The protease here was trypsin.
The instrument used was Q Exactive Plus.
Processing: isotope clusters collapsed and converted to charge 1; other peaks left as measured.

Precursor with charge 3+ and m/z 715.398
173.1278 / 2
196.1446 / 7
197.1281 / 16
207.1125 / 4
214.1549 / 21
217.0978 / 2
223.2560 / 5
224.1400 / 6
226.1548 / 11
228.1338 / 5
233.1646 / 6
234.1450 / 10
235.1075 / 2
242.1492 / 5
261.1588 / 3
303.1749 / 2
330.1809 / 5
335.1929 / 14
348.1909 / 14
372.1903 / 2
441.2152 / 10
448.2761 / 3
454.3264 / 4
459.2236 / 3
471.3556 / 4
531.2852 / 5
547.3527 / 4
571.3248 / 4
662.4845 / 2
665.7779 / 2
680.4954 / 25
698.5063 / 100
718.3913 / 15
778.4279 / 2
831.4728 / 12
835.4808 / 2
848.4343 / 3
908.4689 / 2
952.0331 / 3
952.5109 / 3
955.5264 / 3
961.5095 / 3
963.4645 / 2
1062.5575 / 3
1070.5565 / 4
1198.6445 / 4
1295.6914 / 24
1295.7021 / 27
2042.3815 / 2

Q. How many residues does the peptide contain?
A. It has 18 residues.

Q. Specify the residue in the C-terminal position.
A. Lysine, symbol K.

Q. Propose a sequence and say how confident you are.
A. QLFSLFLPKDFNFVITSK [99%]

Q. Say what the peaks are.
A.
* 214.1549 = a2
* 224.1400 = b2-H2O
* 234.1450 = y2
* 242.1492 = b2
* 330.1809 = internal LFS-H2O
* 335.1929 = y3
* 348.1909 = internal LFS
* 372.1903 = b3-NH3
* 448.2761 = y4
* 459.2236 = b4-NH3
* 547.3527 = y5
* 571.3248 = b5-H2O
* 718.3913 = b6-H2O
* 778.4279 = y13^2+
* 831.4728 = b7-H2O
* 952.0331 = y16^2+
* 955.5264 = y8
* 1070.5565 = y9
* 1198.6445 = y10
* 1295.7021 = y11

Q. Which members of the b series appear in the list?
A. b2.

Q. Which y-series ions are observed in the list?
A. y2, y3, y4, y5, y8, y9, y10, y11, y13 and y16.